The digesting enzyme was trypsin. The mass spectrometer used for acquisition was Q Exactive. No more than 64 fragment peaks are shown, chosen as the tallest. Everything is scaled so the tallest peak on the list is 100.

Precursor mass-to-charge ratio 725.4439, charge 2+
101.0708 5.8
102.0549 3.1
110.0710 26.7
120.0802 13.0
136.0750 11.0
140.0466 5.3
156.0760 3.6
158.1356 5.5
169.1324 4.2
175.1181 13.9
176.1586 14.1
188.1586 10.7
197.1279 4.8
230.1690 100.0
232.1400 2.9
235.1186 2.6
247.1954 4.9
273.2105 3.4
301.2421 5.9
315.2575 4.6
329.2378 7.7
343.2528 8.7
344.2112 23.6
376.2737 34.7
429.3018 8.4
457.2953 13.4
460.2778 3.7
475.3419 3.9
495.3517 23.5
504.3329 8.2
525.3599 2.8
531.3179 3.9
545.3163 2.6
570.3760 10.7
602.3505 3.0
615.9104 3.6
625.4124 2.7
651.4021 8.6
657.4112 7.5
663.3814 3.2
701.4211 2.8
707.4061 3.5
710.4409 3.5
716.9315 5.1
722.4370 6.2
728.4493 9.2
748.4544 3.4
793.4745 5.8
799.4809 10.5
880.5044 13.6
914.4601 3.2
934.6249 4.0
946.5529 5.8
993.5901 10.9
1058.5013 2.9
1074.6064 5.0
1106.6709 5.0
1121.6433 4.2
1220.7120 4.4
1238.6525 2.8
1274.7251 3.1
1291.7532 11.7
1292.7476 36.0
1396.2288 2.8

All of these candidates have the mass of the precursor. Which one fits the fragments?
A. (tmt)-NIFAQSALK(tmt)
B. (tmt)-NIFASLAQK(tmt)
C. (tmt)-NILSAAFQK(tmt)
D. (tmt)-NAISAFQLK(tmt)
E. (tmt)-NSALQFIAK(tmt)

Answer: C

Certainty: 99%
Ion assignments:
* 376.2737 = y1 +K(tmt)
* 504.3329 = y2 +Q
* 651.4021 = y3 +F
* 722.4370 = y4 +A
* 793.4745 = y5 +A
* 880.5044 = y6 +S
* 993.5901 = y7 +L
* 1106.6709 = y8 +I
* 344.2112 = b1 +(tmt)-N
* 457.2953 = b2 +I
* 570.3760 = b3 +L
* 657.4112 = b4 +S
* 728.4493 = b5 +A
* 799.4809 = b6 +A
* 946.5529 = b7 +F
* 1074.6064 = b8 +Q
* 710.4409 = b5-H2O
* 429.3018 = a2
* 716.9315 = precursor-NH3++
* 101.0708 = immonium Q
* 120.0802 = immonium F
* 230.1690 = intact tag